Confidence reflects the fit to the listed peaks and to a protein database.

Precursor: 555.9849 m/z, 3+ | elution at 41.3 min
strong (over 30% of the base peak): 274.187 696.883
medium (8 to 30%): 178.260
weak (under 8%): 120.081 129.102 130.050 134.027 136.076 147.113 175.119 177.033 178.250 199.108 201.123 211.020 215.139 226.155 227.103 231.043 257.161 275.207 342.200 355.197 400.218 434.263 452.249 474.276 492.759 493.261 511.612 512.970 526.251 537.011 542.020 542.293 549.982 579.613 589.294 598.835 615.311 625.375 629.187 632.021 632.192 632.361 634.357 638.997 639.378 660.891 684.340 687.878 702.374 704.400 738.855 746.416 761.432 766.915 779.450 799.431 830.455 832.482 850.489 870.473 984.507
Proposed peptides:
1. ELRQRLAPLAEDVR (high, 99%)
Molecular formula: C71H124N24O22
Error: +0.4 ppm
Cleavages seen: 10 of 13
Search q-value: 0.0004
Protein match: Apolipoprotein A-IV (APOA4, P06727)
Species: Homo sapiens
Order not shown by the fragments: L2-R3, Q4-R5, A10-E11
Annotation: 175.12: y1 | 274.19: y2 | 589.29: y5 | 702.37: y6 | 799.43: y7 | 400.22: y7^2 | 870.47: y8 | 634.36: y11^2 | 512.97: y13^3 | 342.20: b5^2 | 434.26: b7^2 | 639.38: b11^2 | 696.88: b12^2 | 746.42: b13^2 | 257.16: y2-NH3 | 779.45: b6-NH3 | 850.49: b7-NH3 | 474.28: b8-NH3^2 | 687.88: b12-H2O^2 | 215.14: a2 | 549.98: parent-H2O^3 | 526.25: internal PLAED

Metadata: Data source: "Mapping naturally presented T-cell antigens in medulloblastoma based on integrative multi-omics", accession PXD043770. The analysed material came from Homo sapiens. Sample details: material: brain tumor tissue; clinical group: medulloblastoma; extract: HLA class II immunoprecipitation (Tü39 and L243). Which protease was used? None; the peptides were measured undigested. Instrument and fragmentation method: Orbitrap Fusion Lumos, HCD.